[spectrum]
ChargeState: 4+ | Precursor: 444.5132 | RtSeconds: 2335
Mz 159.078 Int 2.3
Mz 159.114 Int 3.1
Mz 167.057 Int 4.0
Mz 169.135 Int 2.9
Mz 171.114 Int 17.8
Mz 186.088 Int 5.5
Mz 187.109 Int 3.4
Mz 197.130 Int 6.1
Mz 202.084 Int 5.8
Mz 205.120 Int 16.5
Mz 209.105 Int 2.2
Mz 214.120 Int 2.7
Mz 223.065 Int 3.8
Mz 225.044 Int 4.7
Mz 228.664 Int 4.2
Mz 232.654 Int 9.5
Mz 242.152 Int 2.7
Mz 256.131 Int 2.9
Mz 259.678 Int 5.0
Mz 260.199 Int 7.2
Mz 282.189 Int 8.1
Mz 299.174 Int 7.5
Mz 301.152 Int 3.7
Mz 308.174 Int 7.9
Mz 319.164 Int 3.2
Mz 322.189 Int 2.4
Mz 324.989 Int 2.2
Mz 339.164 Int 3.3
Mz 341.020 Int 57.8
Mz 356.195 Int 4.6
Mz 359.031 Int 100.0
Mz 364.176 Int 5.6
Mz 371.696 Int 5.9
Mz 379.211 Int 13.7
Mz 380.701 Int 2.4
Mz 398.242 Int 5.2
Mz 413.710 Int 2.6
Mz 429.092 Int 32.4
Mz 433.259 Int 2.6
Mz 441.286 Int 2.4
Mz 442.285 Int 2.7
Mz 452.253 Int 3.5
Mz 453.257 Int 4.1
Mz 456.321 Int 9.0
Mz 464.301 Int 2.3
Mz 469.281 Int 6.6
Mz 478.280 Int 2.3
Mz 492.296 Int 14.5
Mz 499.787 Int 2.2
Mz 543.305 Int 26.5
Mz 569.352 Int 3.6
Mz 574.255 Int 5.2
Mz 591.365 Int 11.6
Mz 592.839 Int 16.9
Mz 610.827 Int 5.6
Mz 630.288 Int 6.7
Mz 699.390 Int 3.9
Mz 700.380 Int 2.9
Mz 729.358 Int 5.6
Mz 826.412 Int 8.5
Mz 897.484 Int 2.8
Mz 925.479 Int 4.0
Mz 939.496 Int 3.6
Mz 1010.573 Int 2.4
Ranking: {"GLHAIVVSDRDGVPVIK": 0.99}
Precursor error: +7.6 ppm; Intensity explained: 27%; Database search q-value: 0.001; Protein match: Ragulator complex protein LAMTOR3 (LAMTOR3, Q9UHA4); Location: 18-34; Stretches of unproven order: G1-L2, D9-G12, P14-V15, I16-K17
Peak annotations: 171.11 b2; 228.66 y4++; 260.20 y2; 308.17 b3; 322.19 int(LHA); 379.21 b4; 456.32 y4; 464.30 a5; 492.30 b5; 499.79 y9++; 543.31 y10++; 591.37 b6; 592.84 y11++; 610.83 b12++; 700.38 b14-NH3++

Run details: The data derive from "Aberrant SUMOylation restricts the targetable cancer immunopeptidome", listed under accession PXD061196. Source species: Homo sapiens. The study asks how aberrant SUMOylation shapes the HLA class-I immunopeptidome of lymphoma and other cancer cells. A panel of lymphoma cell lines was profiled by HLA-I ligandomics, and selected lines were treated with the SUMOylation inhibitor subasumstat (TAK-981), IFN-gamma or both. This deposit holds a single HLA class-I ligand run from one untreated panel cell line. Recorded for this sample: strain: Karpas-1106P; material: cells (cell line); health: primary mediastinal large B-cell lymphoma; extract: HLA class-I bound peptides (W6/32 immunopurification). Sample preparation did not include digestion with a protease. Spectra were recorded on Q Exactive using HCD fragmentation.